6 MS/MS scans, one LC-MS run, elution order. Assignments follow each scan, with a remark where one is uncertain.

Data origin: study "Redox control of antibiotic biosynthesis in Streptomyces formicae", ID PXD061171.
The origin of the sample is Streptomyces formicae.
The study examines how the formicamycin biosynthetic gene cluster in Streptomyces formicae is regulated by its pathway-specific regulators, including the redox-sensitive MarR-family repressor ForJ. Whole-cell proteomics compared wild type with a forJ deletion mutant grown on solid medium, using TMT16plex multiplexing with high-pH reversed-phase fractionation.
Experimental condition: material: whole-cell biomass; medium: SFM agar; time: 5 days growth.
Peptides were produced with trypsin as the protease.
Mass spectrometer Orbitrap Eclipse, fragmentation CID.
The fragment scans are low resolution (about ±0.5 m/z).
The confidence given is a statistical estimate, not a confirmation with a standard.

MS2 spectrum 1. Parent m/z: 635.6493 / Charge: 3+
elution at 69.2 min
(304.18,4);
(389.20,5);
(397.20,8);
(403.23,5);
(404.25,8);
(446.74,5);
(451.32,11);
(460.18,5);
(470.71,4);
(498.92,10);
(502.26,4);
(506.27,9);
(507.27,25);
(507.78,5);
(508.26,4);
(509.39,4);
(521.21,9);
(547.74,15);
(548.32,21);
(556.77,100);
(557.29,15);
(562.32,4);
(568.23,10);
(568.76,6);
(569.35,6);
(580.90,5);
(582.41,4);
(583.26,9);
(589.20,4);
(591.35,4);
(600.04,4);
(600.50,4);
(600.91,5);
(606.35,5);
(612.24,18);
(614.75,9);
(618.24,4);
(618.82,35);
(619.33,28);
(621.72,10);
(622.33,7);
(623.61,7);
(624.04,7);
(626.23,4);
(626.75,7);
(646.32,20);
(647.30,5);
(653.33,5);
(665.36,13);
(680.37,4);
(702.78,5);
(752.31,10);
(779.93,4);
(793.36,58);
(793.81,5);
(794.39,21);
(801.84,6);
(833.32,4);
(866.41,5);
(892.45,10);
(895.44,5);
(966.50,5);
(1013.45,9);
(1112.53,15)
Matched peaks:
  556.77 b8²⁺
  793.36 y7
  507.27 b7²⁺
  646.32 y6
  547.74 b8-H2O²⁺
  1112.53 b8
  568.23 y11²⁺
  892.45 y8
  752.31 b4-H2O
  1013.45 b7
  397.20 y7²⁺
  460.18 y4
  647.30 y6 iso1
  446.74 y8²⁺
  779.93 b12²⁺
  589.20 y5
Best hit: (tmtpro)-TYSNN(deam)GAVFGELDGR
Confidence in the match: 0.90
Modifications: a TMTpro tag on the N-terminus and deamidation on N5
Intensity explained: 44%
Observed mass: 1903.926 Da
Stretches of unproven order: T1-N4, N5-A7, D13-R15

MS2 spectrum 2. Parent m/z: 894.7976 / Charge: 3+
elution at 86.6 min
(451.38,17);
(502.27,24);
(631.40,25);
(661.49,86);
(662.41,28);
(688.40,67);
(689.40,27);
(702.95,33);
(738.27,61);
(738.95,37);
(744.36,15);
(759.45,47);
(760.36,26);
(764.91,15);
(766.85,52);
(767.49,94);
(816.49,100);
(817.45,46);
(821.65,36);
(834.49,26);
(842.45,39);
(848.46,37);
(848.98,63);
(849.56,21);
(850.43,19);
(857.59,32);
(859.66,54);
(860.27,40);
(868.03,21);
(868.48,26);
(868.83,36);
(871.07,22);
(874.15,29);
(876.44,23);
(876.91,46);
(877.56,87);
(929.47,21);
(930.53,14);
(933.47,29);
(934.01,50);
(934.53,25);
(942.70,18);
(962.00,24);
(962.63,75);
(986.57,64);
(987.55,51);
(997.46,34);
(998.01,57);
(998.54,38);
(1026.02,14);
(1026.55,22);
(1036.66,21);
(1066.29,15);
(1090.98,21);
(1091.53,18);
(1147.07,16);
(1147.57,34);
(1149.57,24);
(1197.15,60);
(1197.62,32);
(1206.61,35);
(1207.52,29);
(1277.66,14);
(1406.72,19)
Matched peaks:
  816.49 y8
  661.49 b4
  962.63 y19²⁺
  688.40 y6
  986.57 y10
  738.27 b12²⁺
  998.01 b18²⁺
  766.85 b13²⁺
  987.55 y10 iso1
  759.45 y7
  817.45 y8 iso1
  876.91 b15²⁺
  848.46 b14²⁺
  1206.61 y12
  1147.57 b21²⁺
  857.59 b6
  933.47 b16²⁺
  1207.52 y12 iso1
  662.41 b4 iso1
  689.40 y6 iso1
  760.36 y7 iso1
  631.40 y5
  502.27 y4
  962.00 b17²⁺
  1149.57 y11
  929.47 y9
  868.03 b15-H2O²⁺
  1090.98 b20²⁺
  1406.72 y14
  930.53 y9 iso1
  1277.66 y13
  1026.02 b19²⁺
Best hit: (tmtpro)-AVSVPVTMDAEAGYGLGAGELVDR as its M+1 isotope
Confidence in the match: 0.99
Modifications: a TMTpro tag on the N-terminus
Intensity explained: 54%
Observed mass: 2681.371 Da (M+1 peak)
Stretches of unproven order: A1-V4, T7-A10, V22-R24

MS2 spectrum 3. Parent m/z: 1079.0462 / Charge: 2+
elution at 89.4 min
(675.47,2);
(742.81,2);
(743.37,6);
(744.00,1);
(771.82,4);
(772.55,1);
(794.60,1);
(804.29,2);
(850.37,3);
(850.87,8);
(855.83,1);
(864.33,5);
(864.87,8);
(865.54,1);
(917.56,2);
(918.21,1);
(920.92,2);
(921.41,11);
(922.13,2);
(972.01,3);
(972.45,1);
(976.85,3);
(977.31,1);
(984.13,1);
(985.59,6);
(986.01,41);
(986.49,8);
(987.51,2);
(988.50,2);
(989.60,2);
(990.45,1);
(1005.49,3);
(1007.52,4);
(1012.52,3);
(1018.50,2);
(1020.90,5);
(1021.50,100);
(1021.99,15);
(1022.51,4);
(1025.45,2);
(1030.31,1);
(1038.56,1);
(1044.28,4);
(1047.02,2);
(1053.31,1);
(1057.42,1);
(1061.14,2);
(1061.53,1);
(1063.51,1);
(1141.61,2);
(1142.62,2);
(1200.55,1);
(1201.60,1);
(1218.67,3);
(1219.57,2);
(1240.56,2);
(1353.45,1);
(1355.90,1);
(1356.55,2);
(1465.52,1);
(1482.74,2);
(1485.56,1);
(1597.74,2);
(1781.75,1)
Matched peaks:
  1021.50 b16²⁺
  921.41 b14²⁺ or y8-NH3
  864.87 b13²⁺
  985.59 b15²⁺
  1218.67 b9
  988.50 b7
  675.47 b4
  1219.57 b9 iso1
  989.60 b7 iso1
Best hit: (tmtpro)-AALDELATEHEGWLEAP as its M+1 isotope
Confidence in the match: 0.90
Modifications: a TMTpro tag on the N-terminus
Intensity explained: 43%
Observed mass: 2156.078 Da (M+1 peak)
Stretches of unproven order: A1-D4, E5-A7, T8-E9, H10-W13, L14-E15

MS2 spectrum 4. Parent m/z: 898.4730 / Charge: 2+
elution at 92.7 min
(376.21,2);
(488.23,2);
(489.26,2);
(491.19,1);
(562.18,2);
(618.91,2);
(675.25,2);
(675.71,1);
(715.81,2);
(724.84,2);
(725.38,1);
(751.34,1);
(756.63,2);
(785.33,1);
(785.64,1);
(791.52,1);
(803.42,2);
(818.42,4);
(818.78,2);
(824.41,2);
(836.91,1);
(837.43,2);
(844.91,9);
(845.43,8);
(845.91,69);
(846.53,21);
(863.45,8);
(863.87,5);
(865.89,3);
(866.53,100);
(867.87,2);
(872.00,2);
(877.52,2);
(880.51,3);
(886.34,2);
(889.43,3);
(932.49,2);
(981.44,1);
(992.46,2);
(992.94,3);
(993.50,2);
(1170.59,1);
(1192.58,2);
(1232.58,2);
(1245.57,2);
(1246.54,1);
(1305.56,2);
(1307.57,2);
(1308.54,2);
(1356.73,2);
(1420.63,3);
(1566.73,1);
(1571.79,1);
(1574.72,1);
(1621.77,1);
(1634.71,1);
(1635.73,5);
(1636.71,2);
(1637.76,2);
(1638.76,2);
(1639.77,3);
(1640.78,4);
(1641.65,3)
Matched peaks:
  846.53 y7-NH3
  863.45 y7
  845.43 y7-H2O
  992.46 y8
  1192.58 b7
Best hit: (tmtpro)-AWLQELM(ox)DEAIR as its M+1 isotope
Confidence in the match: 0.75
Observed mass: 1794.931 Da (M+1 peak)

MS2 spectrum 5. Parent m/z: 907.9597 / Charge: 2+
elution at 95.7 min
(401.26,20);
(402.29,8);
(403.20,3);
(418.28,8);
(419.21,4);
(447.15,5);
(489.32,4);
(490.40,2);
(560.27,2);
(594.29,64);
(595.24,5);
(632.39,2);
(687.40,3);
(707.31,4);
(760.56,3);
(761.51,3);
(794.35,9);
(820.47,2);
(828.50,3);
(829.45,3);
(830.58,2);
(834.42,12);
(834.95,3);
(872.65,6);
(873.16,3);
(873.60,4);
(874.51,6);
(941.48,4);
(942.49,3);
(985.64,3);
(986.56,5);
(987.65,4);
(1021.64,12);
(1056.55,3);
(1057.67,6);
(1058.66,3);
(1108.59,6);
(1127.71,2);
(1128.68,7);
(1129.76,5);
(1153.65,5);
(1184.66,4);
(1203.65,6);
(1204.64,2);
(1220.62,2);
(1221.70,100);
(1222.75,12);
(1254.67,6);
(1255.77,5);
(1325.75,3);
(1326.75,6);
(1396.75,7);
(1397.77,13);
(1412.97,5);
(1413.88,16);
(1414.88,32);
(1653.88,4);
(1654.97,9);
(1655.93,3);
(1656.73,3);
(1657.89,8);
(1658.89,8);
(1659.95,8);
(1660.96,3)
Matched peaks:
  1221.70 b9
  594.29 y5
  1021.64 b7
  1222.75 b9 iso1
  794.35 y7
  1108.59 b8
  874.51 b6
  1203.65 b9-H2O
  595.24 y5 iso1
  707.31 y6
  941.48 y8
  942.49 y8 iso1
Best hit: (tmtpro)-EGVGNLFSLPEGYE
Confidence in the match: 0.90
Modifications: a TMTpro tag on the N-terminus
Intensity explained: 44%
Observed mass: 1813.905 Da
Stretches of unproven order: E1-L6, P10-E14

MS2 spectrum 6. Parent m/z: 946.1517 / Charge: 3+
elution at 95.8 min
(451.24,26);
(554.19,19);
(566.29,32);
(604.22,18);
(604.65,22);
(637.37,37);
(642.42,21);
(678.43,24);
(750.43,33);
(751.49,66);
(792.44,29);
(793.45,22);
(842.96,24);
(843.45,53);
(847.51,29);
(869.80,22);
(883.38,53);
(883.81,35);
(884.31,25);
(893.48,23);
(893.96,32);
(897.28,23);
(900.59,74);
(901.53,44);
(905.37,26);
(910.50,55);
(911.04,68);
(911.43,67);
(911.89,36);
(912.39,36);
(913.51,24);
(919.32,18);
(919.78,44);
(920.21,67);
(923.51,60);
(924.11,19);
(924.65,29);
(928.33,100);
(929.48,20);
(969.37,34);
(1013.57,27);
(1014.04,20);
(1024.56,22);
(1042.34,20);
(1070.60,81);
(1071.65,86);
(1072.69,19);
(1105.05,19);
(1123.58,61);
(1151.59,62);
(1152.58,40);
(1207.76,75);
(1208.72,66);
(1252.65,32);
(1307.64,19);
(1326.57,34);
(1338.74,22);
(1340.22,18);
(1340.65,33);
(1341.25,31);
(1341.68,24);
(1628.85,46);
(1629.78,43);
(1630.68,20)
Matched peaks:
  1070.60 y10
  1207.76 y11
  900.59 y8
  1208.72 y11 iso1
  1151.59 b7
  923.51 b5
  883.38 b12²⁺
  1628.85 b11
  901.53 y8 iso1
  1629.78 b11 iso1
  1152.58 b7 iso1
  792.44 b4
  1013.57 y9
  842.96 y15²⁺
  604.65 y11²⁺
Best hit: (tmtpro)-ETQEMLDFC(cam)AVHGLGAEIELIR as its M+1 isotope
Confidence in the match: 0.90
Modifications: a TMTpro tag on the N-terminus and carbamidomethylation on C9
Intensity explained: 31%
Observed mass: 2835.433 Da (M+1 peak)
Stretches of unproven order: E1-E4, L6-D7, F8-V11, G15-R22